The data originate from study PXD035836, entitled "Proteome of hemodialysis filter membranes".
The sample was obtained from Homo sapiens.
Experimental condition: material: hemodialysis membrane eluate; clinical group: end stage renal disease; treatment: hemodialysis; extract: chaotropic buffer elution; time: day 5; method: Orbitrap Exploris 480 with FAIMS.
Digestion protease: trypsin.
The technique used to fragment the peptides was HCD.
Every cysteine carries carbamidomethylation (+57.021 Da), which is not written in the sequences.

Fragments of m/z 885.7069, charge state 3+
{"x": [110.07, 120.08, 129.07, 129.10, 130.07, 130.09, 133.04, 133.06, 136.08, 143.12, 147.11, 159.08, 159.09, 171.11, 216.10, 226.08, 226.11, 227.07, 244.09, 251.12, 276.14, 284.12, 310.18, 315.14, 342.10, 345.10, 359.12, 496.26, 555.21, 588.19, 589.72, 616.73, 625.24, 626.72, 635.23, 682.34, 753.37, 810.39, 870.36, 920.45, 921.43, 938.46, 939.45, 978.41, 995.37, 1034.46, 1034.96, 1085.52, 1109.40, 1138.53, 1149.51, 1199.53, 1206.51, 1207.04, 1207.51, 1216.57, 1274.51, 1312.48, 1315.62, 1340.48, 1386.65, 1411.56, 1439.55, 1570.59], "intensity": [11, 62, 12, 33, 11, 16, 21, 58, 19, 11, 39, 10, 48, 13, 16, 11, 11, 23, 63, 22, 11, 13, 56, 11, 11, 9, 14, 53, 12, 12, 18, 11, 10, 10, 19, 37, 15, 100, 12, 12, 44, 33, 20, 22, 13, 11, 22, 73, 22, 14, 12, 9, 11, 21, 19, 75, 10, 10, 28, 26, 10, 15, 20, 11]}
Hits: unassigned
Neutral mass: 2654.099 Da